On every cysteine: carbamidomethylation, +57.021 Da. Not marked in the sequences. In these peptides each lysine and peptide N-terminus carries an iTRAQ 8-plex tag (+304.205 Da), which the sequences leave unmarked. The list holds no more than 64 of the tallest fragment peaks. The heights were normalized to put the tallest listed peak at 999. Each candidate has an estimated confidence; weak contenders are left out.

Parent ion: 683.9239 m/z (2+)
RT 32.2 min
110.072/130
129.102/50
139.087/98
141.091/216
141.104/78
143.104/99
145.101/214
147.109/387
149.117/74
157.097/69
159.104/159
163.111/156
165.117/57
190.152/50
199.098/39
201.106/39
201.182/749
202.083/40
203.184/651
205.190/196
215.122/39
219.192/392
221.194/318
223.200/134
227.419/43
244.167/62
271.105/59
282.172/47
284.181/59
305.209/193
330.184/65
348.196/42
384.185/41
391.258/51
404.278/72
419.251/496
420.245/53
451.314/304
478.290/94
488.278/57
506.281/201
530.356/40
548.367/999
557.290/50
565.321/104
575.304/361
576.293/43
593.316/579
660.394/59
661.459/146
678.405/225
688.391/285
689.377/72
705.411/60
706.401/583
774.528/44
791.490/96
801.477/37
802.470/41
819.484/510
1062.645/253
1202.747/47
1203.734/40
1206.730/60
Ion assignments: 451.314 (y1); 548.367 (y2); 661.459 (y3); 774.528 (y4); 419.251 (b1); 506.281 (b2); 593.316 (b3); 706.401 (b4); 819.484 (b5); 530.356 (y2-H2O); 488.278 (b2-H2O); 575.304 (b3-H2O); 576.293 (b3-NH3); 688.391 (b4-H2O); 689.377 (b4-NH3); 801.477 (b5-H2O); 802.470 (b5-NH3); 391.258 (a1); 478.290 (a2); 565.321 (a3); 678.405 (a4); 791.490 (a5); 305.209 (whole tag)
Sequences that fit:
1) NSSILPK (very likely)
Modifications: only the fixed ones
Elemental formula: C47[13C]14H107N15[15N]2O17
Error: -8.0 ppm
Explained intensity: 50%
Cleavages seen: 6 of 6
Neutral mass: 1365.833 Da

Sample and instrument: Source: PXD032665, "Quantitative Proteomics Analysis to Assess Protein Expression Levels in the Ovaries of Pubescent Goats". Sample organism: Capra hircus. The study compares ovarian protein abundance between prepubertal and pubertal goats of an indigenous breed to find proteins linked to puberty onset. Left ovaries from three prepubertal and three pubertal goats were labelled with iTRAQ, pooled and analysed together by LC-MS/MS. Experimental condition: strain: Anhui white goat; material: ovary; itraq mix: prepubertal and pubertal ovaries. The proteins had been digested by trypsin. Which instrument? Q Exactive HF.